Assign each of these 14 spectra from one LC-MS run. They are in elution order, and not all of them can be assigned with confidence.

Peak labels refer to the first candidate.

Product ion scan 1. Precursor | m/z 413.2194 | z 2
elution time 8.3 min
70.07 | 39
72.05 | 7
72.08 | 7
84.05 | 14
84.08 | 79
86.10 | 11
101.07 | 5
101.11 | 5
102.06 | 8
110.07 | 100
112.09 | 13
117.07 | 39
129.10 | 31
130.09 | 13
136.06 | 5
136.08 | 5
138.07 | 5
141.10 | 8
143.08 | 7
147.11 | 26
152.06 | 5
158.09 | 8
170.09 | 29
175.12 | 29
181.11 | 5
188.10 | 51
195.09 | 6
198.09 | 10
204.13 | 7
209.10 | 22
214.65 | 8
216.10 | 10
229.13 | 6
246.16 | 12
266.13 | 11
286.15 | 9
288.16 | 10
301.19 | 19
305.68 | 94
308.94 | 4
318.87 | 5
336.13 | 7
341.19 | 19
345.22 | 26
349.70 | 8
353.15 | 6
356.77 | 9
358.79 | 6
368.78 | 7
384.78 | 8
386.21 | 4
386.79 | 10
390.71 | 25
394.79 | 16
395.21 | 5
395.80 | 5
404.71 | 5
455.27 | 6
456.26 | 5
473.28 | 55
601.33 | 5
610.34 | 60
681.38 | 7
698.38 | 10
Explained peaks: y1 +R at 175.12; y2 +A at 246.16; y3 +V at 345.22; y4 +Q at 473.28; y5 +H at 610.34; y5 2+ at 305.68; y6 +A at 681.38; y6 2+ at 341.19; b2 +(+57.02)-SA at 216.10; b3 +H at 353.15; y1-NH3 at 158.09; y2-NH3 at 229.13; y4-NH3 at 456.26; b2-H2O at 198.09; a1 at 117.07; a2 at 188.10; precursor-NH3 2+ at 404.71; int(AH-CO) at 181.11; int(AH) at 209.10; int(HQ) at 266.13; Imm-V at 72.08; Imm-Q-NH3 at 84.05; Imm-Q at 101.07; Imm-H at 110.07; Imm-R-NH3 at 112.09
Sequence: (+57.02)-SAHQVAR
Confidence in the match: high, 85%
Not ruled out: none found
Cleavages seen: 6 of 6
Source protein: Pyruvate kinase PKM (PKM, P14618)
Species: Homo sapiens

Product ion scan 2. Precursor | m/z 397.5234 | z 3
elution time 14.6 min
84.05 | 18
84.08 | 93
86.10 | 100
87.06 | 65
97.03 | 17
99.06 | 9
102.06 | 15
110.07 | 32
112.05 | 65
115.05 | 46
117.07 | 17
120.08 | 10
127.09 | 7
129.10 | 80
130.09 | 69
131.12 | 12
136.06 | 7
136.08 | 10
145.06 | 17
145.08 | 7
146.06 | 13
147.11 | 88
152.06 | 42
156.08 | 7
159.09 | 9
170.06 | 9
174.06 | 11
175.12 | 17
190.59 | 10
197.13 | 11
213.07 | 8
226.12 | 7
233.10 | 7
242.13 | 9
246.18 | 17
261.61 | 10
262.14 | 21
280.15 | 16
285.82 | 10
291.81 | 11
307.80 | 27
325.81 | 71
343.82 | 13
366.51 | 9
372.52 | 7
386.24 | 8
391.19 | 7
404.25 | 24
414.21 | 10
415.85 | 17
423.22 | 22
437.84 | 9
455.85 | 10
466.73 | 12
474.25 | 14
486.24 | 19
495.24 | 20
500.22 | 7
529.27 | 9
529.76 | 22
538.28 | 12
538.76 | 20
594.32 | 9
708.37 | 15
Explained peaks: y1 +K at 147.11; y2 +V at 246.18; y4 +GT at 404.25; y5 +W(+3.99) at 594.32; y6 +N at 708.37; y7 2+ +H at 423.22; y8 2+ +S at 466.73; y9 2+ +G at 495.24; y10 2+ +S at 538.76; b2 +GG at 115.05; y1-H2O at 129.10; y1-NH3 at 130.09; y4-H2O at 386.24; y7-H2O 2+ at 414.21; y9-H2O 2+ at 486.24; y10-H2O 2+ at 529.76; b6-H2O 2+ at 233.10; a2 at 87.06; Imm-K-NH3 at 84.08; Imm-H at 110.07; Imm-W at 159.09
Sequence: GGSGSHNW(+3.99)GTVK
Confidence in the match: high, 90%
Not ruled out: none found
Cleavages seen: 9 of 11
Source protein: SERPINE1 mRNA-binding protein 1 (SERBP1, Q8NC51)
Species: Homo sapiens

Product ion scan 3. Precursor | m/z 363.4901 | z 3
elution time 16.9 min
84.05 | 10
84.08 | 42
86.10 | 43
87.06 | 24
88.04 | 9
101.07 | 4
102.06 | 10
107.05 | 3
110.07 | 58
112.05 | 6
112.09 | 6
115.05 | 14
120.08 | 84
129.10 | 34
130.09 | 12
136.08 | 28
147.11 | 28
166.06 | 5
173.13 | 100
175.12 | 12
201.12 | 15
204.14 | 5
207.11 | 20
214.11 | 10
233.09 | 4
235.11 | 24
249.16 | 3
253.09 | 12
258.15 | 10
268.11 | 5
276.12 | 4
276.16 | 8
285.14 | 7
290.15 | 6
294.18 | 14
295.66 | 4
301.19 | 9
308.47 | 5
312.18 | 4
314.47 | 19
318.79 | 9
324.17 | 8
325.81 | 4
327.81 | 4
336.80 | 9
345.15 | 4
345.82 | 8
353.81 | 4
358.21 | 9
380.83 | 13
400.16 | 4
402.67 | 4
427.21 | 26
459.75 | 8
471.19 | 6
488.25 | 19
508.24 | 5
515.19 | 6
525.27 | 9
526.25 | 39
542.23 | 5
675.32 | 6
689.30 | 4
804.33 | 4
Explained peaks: y2 +RD at 290.15; y3 +H at 427.21; y3 2+ at 214.11; y4 +D at 542.23; y5 +F at 689.30; y5 2+ at 345.15; y6 +D at 804.33; y6 2+ at 402.67; y7 2+ +H at 471.19; y7 3+ at 314.47; b2 +FH at 285.14; b3 +D at 400.16; int(HDFD) at 515.19; Imm-D at 88.04; Imm-H at 110.07; Imm-R-NH3 at 112.09; Imm-F at 120.08
Sequence: FHDFDHRD
Confidence in the match: high, 90%
Not ruled out: none found
Cleavages seen: 6 of 7

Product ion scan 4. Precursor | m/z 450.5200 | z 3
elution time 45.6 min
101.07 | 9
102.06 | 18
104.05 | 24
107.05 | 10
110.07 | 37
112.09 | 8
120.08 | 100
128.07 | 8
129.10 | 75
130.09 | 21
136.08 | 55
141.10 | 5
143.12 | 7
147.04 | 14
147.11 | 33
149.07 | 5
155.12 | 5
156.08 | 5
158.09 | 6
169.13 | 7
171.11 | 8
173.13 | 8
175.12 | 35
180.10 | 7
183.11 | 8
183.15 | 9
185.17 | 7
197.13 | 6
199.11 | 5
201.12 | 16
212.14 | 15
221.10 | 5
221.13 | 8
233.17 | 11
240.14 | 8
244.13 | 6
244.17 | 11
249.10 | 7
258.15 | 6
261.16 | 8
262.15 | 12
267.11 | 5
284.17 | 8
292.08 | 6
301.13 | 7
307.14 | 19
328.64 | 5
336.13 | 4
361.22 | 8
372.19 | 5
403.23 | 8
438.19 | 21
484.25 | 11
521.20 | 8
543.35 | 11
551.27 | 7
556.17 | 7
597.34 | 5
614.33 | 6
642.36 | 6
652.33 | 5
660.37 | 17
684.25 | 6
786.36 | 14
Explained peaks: y1 +K at 147.11; y2 +C(+57.02) at 307.14; y3 +M at 438.19; y4 +I at 551.27; b4 at 521.20; b5 +Y at 684.25; y1-H2O at 129.10; y1-NH3 at 130.09; Imm-M at 104.05; Imm-Y at 136.08
Sequence: LKPEYDIMC(+57.02)K + an iron(III) ion in place of three protons (+52.911 Da) (site open)
Confidence in the match: high, 90%
Not ruled out: none found
Source protein: Obg-like ATPase 1 (OLA1, Q9NTK5)
Species: Homo sapiens

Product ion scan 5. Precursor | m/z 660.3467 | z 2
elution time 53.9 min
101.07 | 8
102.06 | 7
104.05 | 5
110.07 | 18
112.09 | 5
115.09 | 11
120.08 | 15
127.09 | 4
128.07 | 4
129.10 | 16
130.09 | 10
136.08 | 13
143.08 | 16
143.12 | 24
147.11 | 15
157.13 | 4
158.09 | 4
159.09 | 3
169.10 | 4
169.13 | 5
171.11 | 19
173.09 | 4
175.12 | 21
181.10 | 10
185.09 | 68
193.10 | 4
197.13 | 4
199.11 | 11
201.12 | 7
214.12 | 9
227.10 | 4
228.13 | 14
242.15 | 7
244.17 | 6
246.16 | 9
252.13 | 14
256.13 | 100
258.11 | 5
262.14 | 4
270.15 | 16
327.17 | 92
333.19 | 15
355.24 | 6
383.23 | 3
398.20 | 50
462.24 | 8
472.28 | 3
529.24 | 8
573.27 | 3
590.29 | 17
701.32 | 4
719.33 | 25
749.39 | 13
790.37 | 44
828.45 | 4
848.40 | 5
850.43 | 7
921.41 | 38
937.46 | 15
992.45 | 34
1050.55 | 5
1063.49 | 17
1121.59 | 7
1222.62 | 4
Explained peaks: y1 +K at 147.11; y2 +P at 244.17; y7 at 749.39; y8 +T at 850.43; y9 +S at 937.46; y10 +L at 1050.55; y11 +A at 1121.59; y12 +T at 1222.62; b2 +PT at 199.11; b3 +A at 270.15; b4 +L at 383.23; y1-H2O at 129.10; y1-NH3 at 130.09; b2-H2O at 181.10; b3-H2O at 252.13; a2 at 171.11; a3 at 242.15; a4 at 355.24; Imm-F at 120.08
Sequence: PTALSTPSFSSPK
Confidence in the match: very high, 99%
Not ruled out: none found
Cleavages seen: 8 of 12
Source protein: MORC family CW-type zinc finger protein 3 (MORC3, Q14149)
Species: Homo sapiens

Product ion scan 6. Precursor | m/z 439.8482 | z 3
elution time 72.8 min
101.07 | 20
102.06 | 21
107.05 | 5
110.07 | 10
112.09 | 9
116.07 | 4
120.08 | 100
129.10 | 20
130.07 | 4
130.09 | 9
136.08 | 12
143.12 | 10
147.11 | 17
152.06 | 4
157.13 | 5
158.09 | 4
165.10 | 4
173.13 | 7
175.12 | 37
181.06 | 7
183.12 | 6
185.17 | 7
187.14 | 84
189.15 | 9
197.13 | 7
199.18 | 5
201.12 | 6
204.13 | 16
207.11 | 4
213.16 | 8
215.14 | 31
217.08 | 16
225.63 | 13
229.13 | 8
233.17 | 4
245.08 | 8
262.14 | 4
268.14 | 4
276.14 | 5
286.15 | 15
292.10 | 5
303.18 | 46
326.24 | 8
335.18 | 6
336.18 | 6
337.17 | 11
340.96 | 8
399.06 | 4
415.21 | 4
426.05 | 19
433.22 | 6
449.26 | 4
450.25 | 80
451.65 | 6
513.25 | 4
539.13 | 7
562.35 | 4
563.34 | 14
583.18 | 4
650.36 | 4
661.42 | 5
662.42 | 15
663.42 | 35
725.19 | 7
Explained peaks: y1 +R at 175.12; y2 +Q at 303.18; y3 +F at 450.25; y3 2+ at 225.63; y5 +SL at 650.36; b3 +D(+52.91)EQ at 426.05; b4 +L at 539.13; y1-NH3 at 158.09; y2-NH3 at 286.15; y3-NH3 at 433.22; Imm-Q at 101.07; Imm-E at 102.06; Imm-R-NH3 at 112.09; Imm-F at 120.08
Sequence: DEQLESLFQR, carrying an iron(III) ion in place of three protons (+52.911 Da) at an undetermined site
Confidence in the match: high, 90%
Not ruled out: none found
Source protein: Eukaryotic translation initiation factor 2 subunit 1 (EIF2S1, P05198)
Species: Homo sapiens

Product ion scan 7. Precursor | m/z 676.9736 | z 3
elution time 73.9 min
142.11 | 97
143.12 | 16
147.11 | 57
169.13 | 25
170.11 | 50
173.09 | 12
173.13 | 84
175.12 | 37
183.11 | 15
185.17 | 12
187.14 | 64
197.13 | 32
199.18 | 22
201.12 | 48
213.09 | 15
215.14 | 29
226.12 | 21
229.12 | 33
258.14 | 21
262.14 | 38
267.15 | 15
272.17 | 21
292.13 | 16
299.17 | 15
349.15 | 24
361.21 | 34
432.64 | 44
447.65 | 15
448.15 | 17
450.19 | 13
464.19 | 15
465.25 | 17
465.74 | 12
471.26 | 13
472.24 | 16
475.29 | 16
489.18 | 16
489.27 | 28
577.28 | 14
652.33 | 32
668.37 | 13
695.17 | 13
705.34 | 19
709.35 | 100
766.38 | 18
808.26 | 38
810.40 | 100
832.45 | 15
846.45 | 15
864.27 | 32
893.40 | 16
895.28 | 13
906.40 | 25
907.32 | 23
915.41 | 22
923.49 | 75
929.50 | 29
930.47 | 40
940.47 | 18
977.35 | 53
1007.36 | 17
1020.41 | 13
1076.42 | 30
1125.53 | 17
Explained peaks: y1 +K at 147.11; y2 +D at 262.14; y3 +V at 361.21; y4 +Q at 489.27; y5 +Y at 652.33; y6 +G at 709.35; y7 +T at 810.40; y8 +L at 923.49; b2 +SL at 201.12; b9 at 1007.36; y4-H2O at 471.26; y4-NH3 at 472.24; b2-H2O at 183.11; a2 at 173.13; int(GYQ) at 349.15
Sequence: SLPGQNEDLVLTGYQVDK, carrying an iron(III) ion in place of three protons (+52.911 Da) at an undetermined site
Confidence in the match: high, 90%
Not ruled out: none found
Source protein: Cystatin-A (CSTA, P01040)
Species: Homo sapiens

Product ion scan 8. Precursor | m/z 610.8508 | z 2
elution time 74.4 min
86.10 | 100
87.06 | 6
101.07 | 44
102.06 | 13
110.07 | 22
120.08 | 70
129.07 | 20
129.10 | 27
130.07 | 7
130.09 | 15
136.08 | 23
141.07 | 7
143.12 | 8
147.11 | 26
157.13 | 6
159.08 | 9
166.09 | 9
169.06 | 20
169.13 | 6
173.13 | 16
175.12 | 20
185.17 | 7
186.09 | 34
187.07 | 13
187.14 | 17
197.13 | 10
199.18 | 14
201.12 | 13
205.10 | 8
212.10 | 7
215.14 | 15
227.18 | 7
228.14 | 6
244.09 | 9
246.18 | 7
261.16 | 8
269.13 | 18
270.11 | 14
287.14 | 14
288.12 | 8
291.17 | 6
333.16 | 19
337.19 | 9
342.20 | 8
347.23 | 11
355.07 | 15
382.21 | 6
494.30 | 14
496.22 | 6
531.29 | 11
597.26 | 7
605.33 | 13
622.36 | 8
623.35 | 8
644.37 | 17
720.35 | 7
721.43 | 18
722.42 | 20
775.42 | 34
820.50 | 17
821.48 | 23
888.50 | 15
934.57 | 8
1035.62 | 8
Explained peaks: y1 +K at 147.11; y2 +V at 246.18; y3 +T at 347.23; y4 +F at 494.30; y5 +Q(+0.98) at 623.35; y6 +V at 722.42; y7 +V at 821.48; y8 +L at 934.57; y9 +T at 1035.62; b2 +GQ at 186.09; b3 +T at 287.14; y1-H2O at 129.10; y1-NH3 at 130.09; y5-H2O at 605.33; b2-NH3 at 169.06; b3-H2O at 269.13; b3-NH3 at 270.11; b4-H2O at 382.21; int(TV-CO) at 173.13; int(TL-CO) at 187.14; int(TL-H2O) at 197.13; int(TV) at 201.12; int(TL) at 215.14; Imm-L/I at 86.10; Imm-Q at 101.07; Imm-F at 120.08
Sequence: GQTLVVQ(+0.98)FTVK
Confidence in the match: moderate, 75%
Not ruled out: none found

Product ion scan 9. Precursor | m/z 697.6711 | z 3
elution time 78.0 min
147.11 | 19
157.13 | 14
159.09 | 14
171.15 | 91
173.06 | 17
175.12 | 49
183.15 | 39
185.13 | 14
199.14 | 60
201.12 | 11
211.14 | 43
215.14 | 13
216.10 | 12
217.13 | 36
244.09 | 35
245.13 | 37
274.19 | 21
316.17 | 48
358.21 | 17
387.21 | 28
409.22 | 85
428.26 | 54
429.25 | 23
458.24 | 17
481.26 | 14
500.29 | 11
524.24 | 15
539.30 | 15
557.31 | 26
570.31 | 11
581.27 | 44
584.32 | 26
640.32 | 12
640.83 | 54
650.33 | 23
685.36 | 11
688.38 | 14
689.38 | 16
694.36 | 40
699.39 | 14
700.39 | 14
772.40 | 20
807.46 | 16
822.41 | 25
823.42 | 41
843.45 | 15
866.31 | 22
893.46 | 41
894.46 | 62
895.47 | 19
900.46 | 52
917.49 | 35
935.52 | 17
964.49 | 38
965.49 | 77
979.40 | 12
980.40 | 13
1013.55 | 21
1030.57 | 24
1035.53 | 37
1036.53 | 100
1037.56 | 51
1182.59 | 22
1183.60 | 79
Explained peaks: y1 +R at 175.12; y4 +PVG at 428.26; y5 +E at 557.31; y6 +Q at 685.36; y7 +S at 772.40; y8 +A at 843.45; y9 +G at 900.46; y10 +L at 1013.55; b2 +VV at 199.14; b7 at 866.31; b8 +L at 979.40; y5-H2O at 539.30; a2 at 171.15; int(GAS) at 216.10; b8 iso1 at 980.40
Sequence: VVIEDEQLVLGASQEPVGR plus an iron(III) ion in place of three protons (+52.911 Da), site not determined
Confidence in the match: high, 90%
Not ruled out: none found
Source protein: Twinfilin-2 (TWF2, Q6IBS0)
Species: Homo sapiens

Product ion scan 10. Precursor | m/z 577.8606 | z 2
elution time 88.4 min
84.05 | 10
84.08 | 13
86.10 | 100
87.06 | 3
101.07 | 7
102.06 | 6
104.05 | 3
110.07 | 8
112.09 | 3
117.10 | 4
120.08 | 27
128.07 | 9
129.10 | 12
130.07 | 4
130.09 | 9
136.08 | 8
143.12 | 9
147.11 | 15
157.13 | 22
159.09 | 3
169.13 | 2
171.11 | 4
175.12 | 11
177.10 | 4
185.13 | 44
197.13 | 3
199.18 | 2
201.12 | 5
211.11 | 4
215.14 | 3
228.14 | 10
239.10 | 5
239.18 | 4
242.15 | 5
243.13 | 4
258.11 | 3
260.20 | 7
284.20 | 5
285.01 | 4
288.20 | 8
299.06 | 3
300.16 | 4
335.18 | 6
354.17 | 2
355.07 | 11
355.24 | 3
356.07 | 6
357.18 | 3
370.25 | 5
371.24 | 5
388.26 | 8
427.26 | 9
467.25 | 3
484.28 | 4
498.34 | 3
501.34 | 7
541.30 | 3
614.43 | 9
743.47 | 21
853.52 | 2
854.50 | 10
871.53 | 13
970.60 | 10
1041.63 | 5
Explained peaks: y1 +K at 147.11; y2 +L at 260.20; y3 +Q at 388.26; y4 +L at 501.34; y5 +L at 614.43; y6 +E at 743.47; y7 +Q at 871.53; y8 +V at 970.60; y9 +A at 1041.63; b2 +IA at 185.13; b3 +V at 284.20; b5 +QE at 541.30; y1-H2O at 129.10; y1-NH3 at 130.09; y3-H2O at 370.25; y7-H2O at 853.52; y7-NH3 at 854.50; y7-H2O 2+ at 427.26; a2 at 157.13; int(AV-CO) at 143.12; int(AV) at 171.11; int(EL-CO) at 215.14; int(VQ) at 228.14; int(LQ) at 242.15; int(EL) at 243.13; int(QE) at 258.11; int(LLQ) at 355.24; int(VQE) at 357.18; int(QELL) at 484.28; Imm-E-H2O at 84.05; Imm-K-NH3 at 84.08; Imm-L/I at 86.10; Imm-Q at 101.07; Imm-E at 102.06
Sequence: IAVQELLQLK
Confidence in the match: very high, 99%
Not ruled out: none found
Cleavages seen: 9 of 9
Source protein: Bifunctional glutamate/proline--tRNA ligase (EPRS1, P07814)
Species: Homo sapiens

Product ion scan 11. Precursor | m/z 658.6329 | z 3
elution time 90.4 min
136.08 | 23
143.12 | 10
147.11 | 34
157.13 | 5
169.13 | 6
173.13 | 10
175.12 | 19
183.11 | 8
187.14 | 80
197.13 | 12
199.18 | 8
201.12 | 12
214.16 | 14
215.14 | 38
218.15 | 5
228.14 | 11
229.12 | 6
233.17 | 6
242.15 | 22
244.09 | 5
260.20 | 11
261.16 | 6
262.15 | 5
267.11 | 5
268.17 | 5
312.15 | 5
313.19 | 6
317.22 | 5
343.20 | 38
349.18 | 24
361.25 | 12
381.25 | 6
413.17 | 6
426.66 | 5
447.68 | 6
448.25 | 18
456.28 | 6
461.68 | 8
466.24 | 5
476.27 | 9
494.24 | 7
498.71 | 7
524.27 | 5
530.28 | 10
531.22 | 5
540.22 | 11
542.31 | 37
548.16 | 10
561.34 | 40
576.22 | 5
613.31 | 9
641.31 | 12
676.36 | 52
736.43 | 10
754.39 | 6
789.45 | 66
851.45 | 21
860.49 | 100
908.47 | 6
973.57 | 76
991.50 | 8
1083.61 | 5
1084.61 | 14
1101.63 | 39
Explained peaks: no ion series assigned
Sequence: no confident match

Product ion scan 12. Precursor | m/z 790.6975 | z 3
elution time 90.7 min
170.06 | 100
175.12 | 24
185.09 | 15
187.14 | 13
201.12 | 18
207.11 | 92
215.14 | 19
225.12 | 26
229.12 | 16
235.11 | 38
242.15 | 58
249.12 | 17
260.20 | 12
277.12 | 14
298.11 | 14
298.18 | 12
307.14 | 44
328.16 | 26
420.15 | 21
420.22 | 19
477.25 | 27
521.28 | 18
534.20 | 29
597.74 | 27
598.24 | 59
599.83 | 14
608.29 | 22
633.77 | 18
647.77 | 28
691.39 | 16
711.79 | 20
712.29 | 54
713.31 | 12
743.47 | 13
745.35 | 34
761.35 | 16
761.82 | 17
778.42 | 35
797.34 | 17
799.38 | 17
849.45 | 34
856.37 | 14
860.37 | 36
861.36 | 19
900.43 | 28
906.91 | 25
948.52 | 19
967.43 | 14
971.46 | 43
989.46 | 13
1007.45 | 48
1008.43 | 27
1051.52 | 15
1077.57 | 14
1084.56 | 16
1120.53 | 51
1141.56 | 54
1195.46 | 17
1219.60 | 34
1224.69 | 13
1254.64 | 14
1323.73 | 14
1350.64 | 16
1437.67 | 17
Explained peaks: y2 +C(+57.02)K at 307.14; y3 +L at 420.22; y4 +T at 521.28; y6 +GL at 691.39; y7 +S at 778.42; y8 +A at 849.45; y9 +V at 948.52; y10 +E at 1077.57; b2 +AY at 235.11; b9 2+ at 597.74; b11 2+ +VE at 711.79; b15-NH3 2+ at 860.37; b17-NH3 2+ at 967.43; a2 at 207.11
Sequence: AYWQVHLDQVEVASGLTLC(+57.02)K with an iron(III) ion in place of three protons (+52.911 Da); the site is not settled
Confidence in the match: high, 90%
Not ruled out: none found
Source protein: Cathepsin D (CTSD, P07339)
Species: Homo sapiens

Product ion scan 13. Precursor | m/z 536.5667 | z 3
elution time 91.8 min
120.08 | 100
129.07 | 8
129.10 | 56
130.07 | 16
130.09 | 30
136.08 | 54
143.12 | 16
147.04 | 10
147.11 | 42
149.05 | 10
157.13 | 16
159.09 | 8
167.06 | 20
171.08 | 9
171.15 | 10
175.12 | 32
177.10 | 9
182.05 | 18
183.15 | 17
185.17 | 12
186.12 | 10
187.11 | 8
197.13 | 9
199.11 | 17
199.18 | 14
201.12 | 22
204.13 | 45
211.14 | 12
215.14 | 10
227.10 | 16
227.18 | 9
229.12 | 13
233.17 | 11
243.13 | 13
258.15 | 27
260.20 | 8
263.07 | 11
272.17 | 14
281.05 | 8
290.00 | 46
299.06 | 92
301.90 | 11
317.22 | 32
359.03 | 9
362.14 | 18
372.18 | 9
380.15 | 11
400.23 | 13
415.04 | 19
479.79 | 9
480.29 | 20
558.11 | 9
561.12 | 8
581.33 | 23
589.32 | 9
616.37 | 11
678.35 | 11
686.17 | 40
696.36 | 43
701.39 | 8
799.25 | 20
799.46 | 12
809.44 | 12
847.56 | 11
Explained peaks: y1 +K at 147.11; y2 +G at 204.13; y3 +L at 317.22; y5 +TY at 581.33; y6 +D at 696.36; y7 +L at 809.44; b2 +DM(+15.99) at 263.07; b4 +LE(+52.91) at 558.11; b6 +AG at 686.17; b7 +I at 799.25; y1-H2O at 129.10; y1-NH3 at 130.09; y2-H2O at 186.12; y2-NH3 at 187.11; y6-H2O at 678.35; int(DTY-H2O) at 362.14; int(DTY) at 380.15; Imm-Y at 136.08
Sequence: DM(+15.99)LEAGILDTYLGK plus an iron(III) ion in place of three protons (+52.911 Da), site not determined
Confidence in the match: high, 90%
Not ruled out: none found
Source protein: T-complex protein 1 subunit theta (CCT8, P50990)
Species: Homo sapiens

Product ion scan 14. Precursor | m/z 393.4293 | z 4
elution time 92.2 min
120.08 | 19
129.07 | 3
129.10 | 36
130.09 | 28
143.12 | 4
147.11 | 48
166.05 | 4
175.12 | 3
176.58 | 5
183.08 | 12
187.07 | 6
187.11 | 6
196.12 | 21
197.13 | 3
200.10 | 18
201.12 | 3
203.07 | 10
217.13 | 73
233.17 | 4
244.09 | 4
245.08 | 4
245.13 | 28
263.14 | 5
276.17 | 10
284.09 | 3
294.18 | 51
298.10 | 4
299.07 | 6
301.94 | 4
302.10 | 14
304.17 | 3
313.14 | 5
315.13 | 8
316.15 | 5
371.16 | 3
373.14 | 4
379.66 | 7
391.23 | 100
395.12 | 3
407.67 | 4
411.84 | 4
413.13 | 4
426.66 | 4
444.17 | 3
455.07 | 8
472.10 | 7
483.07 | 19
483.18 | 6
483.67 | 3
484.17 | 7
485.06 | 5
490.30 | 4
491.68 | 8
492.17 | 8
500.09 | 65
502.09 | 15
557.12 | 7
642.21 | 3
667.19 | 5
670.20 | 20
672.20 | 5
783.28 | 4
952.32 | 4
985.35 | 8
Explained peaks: y1 +K at 147.11; y2 +F at 294.18; y3 +P at 391.23; y3 2+ at 196.12; y4 +V at 490.30; b2 +AQ at 200.10; b3 +D at 315.13; b6 +E(+52.91)GL at 667.19; y1-H2O at 129.10; y1-NH3 at 130.09; y2-H2O at 276.17; b2-NH3 at 183.08; b3-NH3 at 298.10; int(LSD) at 316.15; int(QDE(+52.91)G) at 483.07; Imm-F at 120.08
Sequence: AQDEGLLSDVVPFK plus an iron(III) ion in place of three protons (+52.911 Da), site not determined
Confidence in the match: high, 90%
Not ruled out: none found
Source protein: Trifunctional enzyme subunit beta, mitochondrial (HADHB, P55084)
Species: Homo sapiens

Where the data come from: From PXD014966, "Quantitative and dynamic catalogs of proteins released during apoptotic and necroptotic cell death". Source species: Homo sapiens. Sample conditions: time: 3 h; method: label-free. Peptides were generated by digestion with trypsin. Fragmentation by HCD.